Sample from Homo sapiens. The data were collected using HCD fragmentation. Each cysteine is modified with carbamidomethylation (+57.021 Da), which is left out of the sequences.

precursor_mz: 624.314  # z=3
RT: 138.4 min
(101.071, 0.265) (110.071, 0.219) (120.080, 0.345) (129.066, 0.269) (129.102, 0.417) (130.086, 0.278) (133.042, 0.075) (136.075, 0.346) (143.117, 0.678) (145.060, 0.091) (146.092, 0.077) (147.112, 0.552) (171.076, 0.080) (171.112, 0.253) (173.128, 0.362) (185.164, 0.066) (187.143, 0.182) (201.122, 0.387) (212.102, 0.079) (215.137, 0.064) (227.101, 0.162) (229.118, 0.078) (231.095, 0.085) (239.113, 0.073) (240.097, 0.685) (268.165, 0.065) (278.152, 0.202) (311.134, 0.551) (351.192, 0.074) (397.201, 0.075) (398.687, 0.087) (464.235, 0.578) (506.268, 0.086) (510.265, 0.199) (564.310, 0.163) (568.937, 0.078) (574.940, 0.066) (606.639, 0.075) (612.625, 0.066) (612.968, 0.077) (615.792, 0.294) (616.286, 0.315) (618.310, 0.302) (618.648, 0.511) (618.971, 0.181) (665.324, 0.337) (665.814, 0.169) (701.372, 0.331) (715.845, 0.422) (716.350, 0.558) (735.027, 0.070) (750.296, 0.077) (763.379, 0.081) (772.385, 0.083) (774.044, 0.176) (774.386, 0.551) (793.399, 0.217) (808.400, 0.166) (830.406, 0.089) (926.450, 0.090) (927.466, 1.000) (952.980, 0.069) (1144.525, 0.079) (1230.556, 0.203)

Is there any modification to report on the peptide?
The answer is no.

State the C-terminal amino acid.
L/I, that is, leucine or isoleucine.

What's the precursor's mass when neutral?
The calculation (m/z − 1.00728) × 3 returns 1869.920 Da.

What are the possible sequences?
1) QQALTVSTDPEHRFEL: 99%

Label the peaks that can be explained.
564.310 y4, 701.372 y5, 351.192 y5++, 830.406 y6, 927.466 y7, 464.235 y7++, 1230.556 y10, 615.792 y10++, 665.324 y11++, 715.845 y12++, 772.385 y13++, 763.379 y13-H2O++, 239.113 b2-H2O, 240.097 b2-NH3, 311.134 b3-NH3, 926.450 b9-H2O, 101.071 a1, 618.310 precursor-H2O+++, 618.648 precursor-NH3+++, 173.128 internal TV-CO, 187.143 internal LT-CO, 201.122 internal TV, 215.137 internal LT, 227.101 internal PE, 110.071 imm H, 120.080 imm F, 716.350 y12++ M+1

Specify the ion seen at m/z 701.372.
m/z 701.372 is labelled y5, which refers to the last 5 residues (HRFEL), charge 1+.

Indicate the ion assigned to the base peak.
The ion y7 gives the peak at m/z 927.466; it corresponds to the last 7 residues (PEHRFEL), charge 1+.

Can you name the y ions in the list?
y4, y5, y6, y7, y10, y11, y12 and y13.

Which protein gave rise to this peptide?
Coatomer subunit beta' (COPB2, P35606), residues 632 to 647.